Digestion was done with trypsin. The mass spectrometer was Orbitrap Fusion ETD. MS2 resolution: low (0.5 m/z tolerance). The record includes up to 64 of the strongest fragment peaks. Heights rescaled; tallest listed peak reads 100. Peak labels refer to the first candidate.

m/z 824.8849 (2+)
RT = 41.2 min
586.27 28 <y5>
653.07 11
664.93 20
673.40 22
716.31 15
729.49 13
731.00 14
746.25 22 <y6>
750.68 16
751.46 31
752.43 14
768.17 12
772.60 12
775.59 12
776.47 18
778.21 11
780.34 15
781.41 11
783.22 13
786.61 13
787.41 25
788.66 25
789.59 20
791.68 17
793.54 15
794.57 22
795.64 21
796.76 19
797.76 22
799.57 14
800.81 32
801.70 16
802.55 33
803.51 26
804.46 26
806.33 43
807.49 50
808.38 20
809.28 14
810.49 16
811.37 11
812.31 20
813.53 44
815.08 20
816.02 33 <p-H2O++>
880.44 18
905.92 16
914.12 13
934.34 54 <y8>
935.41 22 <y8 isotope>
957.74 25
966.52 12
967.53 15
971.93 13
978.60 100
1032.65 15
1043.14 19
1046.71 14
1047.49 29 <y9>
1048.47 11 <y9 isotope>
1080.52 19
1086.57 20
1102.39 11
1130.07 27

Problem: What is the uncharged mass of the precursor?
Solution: First m/z − 1.00728, then × 2: 1647.755 Da.

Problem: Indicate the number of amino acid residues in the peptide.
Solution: Residues: 15.

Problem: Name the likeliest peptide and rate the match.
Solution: GMDQGLLGMC(+57.02)PGEKR
Probability correct: 99%

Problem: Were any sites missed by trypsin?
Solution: Total missed: 1 (after K14).